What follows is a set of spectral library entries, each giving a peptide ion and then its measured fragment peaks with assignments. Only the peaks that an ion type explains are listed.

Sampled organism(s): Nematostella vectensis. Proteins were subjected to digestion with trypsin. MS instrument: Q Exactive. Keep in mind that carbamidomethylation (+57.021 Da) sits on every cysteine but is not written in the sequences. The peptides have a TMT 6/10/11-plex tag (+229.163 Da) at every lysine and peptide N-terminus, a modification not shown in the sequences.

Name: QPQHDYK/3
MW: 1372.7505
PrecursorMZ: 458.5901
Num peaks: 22
110.0711 100 imm H
111.0730 5 imm H isotope
136.0752 10 imm Y
226.1177 6 int(PQ)
230.1692 42 tag ion
253.0920 8 int(HD)
330.2328 7 a(1)
352.1877 4 b(4)-NH3++
358.2271 45 b(1)
360.7012 5 b(4)++
376.2740 29 y(1)
451.2374 2 y(5)-H2O++
455.2802 5 b(2)
508.7709 3 y(6)++
539.3369 36 y(2)
555.3423 9 a(3)
583.3376 32 b(3)
636.3531 2 y(3)-H2O
654.3633 28 y(3)
791.4220 16 y(4)
818.3946 3 b(5)-NH3
835.4230 15 b(5)
Confidence: 99%

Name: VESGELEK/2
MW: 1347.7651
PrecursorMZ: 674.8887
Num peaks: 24
102.0549 6 imm E
230.1693 100 tag ion
301.2425 26 a(1)
329.2373 30 b(1)
376.2744 40 y(1)
430.2845 7 a(2)
458.2795 25 b(2)
505.3156 14 y(2)
517.3159 3 a(3)
545.3110 9 b(3)
602.3345 5 b(4)
618.4000 16 y(3)
665.8833 16 p-H2O++
703.3795 7 a(5)
731.3743 24 b(5)
747.4425 3 y(4)
804.4639 10 y(5)
816.4625 3 a(6)
844.4575 14 b(6)
891.4958 23 y(6)
945.5059 4 a(7)
973.4998 20 b(7)
1002.5245 5 y(7)-H2O
1020.5372 31 y(7)
Confidence: 99%